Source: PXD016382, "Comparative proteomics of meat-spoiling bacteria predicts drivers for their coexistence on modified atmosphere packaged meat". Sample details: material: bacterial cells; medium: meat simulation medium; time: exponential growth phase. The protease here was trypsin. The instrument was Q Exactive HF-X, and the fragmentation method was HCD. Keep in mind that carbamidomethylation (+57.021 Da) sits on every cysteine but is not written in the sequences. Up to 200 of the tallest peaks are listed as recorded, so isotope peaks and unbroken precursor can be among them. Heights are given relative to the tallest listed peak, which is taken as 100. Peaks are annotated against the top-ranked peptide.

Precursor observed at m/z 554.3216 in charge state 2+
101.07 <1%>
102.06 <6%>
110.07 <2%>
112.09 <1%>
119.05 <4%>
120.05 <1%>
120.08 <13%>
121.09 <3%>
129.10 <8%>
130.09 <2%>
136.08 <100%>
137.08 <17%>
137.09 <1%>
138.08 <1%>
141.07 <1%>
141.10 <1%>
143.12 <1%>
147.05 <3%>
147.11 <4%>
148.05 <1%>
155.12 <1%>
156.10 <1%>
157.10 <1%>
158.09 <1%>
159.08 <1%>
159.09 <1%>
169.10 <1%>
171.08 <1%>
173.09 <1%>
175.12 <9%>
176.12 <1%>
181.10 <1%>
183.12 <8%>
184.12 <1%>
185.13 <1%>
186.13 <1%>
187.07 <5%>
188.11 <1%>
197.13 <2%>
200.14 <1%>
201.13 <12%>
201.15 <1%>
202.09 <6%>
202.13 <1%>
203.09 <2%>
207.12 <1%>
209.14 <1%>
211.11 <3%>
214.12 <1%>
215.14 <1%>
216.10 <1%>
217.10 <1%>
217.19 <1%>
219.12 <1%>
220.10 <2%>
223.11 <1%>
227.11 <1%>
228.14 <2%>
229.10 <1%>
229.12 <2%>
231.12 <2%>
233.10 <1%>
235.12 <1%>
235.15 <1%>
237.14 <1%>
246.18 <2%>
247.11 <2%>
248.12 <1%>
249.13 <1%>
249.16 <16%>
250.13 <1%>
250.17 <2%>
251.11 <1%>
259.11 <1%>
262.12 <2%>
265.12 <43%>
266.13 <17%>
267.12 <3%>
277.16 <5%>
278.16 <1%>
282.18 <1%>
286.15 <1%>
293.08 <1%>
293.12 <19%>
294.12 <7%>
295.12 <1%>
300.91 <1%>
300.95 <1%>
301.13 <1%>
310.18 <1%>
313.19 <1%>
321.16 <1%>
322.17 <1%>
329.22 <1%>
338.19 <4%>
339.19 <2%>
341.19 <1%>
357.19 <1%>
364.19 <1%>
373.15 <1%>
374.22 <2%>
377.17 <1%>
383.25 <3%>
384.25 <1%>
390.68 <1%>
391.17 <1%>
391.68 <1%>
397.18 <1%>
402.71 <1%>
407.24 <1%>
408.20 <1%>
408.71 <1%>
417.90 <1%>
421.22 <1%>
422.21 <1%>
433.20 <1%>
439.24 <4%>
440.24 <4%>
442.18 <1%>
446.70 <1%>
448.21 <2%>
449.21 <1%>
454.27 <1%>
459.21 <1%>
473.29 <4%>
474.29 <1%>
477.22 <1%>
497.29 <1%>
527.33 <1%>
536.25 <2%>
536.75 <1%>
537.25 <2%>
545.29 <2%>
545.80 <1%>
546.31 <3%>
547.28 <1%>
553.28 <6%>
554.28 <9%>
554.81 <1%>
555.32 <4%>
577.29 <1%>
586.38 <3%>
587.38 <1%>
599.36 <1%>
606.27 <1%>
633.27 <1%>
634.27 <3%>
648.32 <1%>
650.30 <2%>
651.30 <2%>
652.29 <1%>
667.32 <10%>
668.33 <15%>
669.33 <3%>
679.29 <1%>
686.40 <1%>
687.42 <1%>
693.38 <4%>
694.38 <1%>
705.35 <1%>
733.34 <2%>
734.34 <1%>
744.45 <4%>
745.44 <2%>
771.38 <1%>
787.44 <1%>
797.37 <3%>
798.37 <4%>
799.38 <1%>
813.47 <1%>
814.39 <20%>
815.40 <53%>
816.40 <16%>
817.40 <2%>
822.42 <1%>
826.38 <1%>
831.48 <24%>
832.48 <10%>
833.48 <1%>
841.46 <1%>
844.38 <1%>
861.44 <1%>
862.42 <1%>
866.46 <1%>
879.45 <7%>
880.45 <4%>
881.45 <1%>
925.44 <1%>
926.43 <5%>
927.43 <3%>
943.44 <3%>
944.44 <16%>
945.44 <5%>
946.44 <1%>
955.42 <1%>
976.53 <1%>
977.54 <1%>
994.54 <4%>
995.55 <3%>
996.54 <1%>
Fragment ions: 175.12 y1, 374.22 y3, 473.29 y4, 586.38 y5, 687.42 y6, 744.45 y7, 831.48 y8, 994.54 y9, 277.16 b2, 364.19 b3, 421.22 b4, 158.09 y1-NH3, 286.15 y2-NH3, 357.19 y3-NH3, 813.47 y8-H2O, 407.24 y8-H2O++, 976.53 y9-H2O, 787.44 b8-H2O, 249.16 a2, 545.80 p-NH3++, 101.07 imm(Q), 112.09 imm(R-NH3), 136.08 imm(Y), 137.08 imm(Y) 13C, 138.08 imm(Y) 13C2, 176.12 y1 13C, 250.17 a2 13C, 278.16 b2 13C, 587.38 y5 13C, 832.48 y8 13C, 833.48 y8 13C2, 977.54 y9-H2O 13C, 995.55 y9 13C
Possible sequences:
- IYSGTIVAQR (99%)
Elemental formula: C49H82N14O15
Theoretical neutral mass: 1106.6084 Da
Mass error: +18.3 ppm
Cleavages seen: 8 of 9
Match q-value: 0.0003
Species: Brochothrix thermosphacta
Stretches of unproven order: A8-Q9